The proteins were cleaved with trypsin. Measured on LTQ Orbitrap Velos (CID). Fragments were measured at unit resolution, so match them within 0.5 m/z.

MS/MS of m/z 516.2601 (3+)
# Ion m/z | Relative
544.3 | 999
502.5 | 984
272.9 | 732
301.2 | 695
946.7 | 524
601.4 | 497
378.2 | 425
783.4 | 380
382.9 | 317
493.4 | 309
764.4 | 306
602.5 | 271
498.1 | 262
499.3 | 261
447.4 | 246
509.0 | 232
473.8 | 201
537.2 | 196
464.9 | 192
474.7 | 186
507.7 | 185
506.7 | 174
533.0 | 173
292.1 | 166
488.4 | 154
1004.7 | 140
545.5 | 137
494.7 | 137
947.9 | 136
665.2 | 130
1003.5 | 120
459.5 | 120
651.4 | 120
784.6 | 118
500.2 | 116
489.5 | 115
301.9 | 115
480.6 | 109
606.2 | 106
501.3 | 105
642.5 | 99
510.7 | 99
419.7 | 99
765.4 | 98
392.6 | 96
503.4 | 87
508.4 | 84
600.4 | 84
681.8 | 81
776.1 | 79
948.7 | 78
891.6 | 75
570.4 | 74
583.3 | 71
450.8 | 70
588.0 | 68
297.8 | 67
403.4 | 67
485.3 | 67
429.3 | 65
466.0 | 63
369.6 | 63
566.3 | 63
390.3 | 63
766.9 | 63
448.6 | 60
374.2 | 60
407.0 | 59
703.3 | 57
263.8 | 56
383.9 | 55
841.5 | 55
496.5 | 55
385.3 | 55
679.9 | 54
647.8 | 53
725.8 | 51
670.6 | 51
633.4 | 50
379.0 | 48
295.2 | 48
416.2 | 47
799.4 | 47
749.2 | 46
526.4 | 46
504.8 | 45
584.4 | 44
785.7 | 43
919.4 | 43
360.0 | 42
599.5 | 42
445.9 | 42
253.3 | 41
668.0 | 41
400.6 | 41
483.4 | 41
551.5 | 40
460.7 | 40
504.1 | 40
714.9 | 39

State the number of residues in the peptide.
Residue count: 14.

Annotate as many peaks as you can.
ion	m/z
y3 +TNR	390.3
y4 +G	447.4
y5 +P	544.3
y5(2+)	272.9
y6 +G	601.4
y6(2+)	301.2
y7 +Y	764.4
y7(2+)	382.9
y12(2+)	665.2
b7	783.4
b8 +Y	946.7
b9 +G	1003.5
b9(2+)	502.5
y4-18	429.3
b5-17	566.3
b8-18(2+)	464.9
b9-18(2+)	493.4
b8(2+) or y9-18(2+)	473.8
precursor-18(3+)	510.7
y4 M+1	448.6
y5 M+1	545.5
y7 M+1	765.4
b7 M+1	784.6

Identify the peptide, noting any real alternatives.
#1 AFIHNSLYGPGTNR (near certain, 99%)

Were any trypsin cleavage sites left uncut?
Zero.

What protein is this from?
U3 small nucleolar RNA-associated protein NOL7 (NOL7, Q9UMY1), residues 192 to 205.

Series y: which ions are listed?
y3, y4, y5, y6, y7 and y12.